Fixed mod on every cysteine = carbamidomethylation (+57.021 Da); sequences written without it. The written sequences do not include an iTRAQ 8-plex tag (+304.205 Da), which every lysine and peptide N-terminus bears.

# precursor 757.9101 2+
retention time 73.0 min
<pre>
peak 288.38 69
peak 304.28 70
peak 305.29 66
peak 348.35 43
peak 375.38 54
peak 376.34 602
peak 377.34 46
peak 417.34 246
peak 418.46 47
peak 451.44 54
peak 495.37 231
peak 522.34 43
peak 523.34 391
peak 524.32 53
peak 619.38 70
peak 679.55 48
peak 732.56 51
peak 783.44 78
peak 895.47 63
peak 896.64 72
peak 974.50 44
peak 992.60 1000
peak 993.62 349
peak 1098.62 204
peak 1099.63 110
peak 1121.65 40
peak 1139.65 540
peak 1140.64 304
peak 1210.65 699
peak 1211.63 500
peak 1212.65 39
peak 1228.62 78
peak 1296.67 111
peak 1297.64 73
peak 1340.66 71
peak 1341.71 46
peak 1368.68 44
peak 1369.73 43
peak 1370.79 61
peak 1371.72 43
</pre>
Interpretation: AFPYLSDLER
Chance of being right: 0.99
Mods: only the fixed ones; Monoisotopic mass: 1513.8083 Da; Matched intensity: 70%; Bond coverage: 8 of 9; Observed mass: 1513.806 Da
Fragment assignments: y8 992.60 | b1 376.34 | y9 1139.65 | b2 523.34 | y8 isotope 993.62 | y9 isotope 1140.64 | y3 417.34 | a2 495.37 | b7 1098.62 | b7 isotope 1099.63 | b4 783.44 | b5 896.64 | b9 1340.66 | y5 619.38 | y2 304.28 | y7 895.47 | b2 isotope 524.32 | y6 732.56 | y3 isotope 418.46 | b9 isotope 1341.71 | b1 isotope 377.34 | y8-H2O 974.50 | a1 348.35 | y9-H2O 1121.65

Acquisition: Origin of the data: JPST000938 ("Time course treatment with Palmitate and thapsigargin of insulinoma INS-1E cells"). Source species: Rattus rattus. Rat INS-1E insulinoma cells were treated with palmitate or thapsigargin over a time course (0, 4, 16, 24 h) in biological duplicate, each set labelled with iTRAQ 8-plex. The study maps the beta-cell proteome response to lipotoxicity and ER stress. Experimental condition: material: INS-1E insulinoma cells; strain: INS-1E. The proteins had been digested by trypsin. Instrument used: LTQ Orbitrap Velos. Fragmentation used: CID. Fragments were measured at unit resolution, so match them within 0.5 m/z.